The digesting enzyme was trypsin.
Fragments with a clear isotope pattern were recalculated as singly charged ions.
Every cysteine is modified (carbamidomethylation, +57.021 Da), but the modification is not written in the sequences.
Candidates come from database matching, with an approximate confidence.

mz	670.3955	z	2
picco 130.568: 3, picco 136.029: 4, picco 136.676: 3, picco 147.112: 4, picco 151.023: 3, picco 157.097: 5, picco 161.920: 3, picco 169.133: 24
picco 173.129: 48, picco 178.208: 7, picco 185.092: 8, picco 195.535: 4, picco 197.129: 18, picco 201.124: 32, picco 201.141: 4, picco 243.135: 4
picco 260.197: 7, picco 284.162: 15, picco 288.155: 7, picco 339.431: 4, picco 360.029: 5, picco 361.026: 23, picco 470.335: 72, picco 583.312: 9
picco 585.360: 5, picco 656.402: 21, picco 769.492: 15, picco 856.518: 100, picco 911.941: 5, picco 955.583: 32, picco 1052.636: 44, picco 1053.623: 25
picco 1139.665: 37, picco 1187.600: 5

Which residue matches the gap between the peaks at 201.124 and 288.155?
Subtraction gives 87.031, which matches the residue mass of serine (S) (87.032).

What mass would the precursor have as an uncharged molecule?
M = (m/z − 1.00728) × 2 = 1338.776 Da.

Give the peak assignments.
{"y(1) +K": 147.112, "y(2) +I": 260.197, "y(4) +PL": 470.335, "y(5) +D": 585.360, "y(6) +A": 656.402, "y(7) +L": 769.492, "y(8) +S": 856.518, "y(9) +V": 955.583, "y(10) +P": 1052.636, "y(11) +S": 1139.665, "b(2) +SI": 201.124, "b(3) +S": 288.155, "a(2)": 173.129, "int(SP-CO)": 157.097, "int(PV-CO)": 169.133, "int(SP)": 185.092, "int(PV)": 197.129, "int(SPV)": 284.162, "int(PVSLAD)": 583.312}

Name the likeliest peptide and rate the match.
* SISPVSLADPLIK (99%)

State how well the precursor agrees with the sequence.
Theory gives m/z 670.3952; the error is then +0.4 ppm.

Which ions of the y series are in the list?
y1, y2, y4, y5, y6, y7, y8, y9, y10 and y11.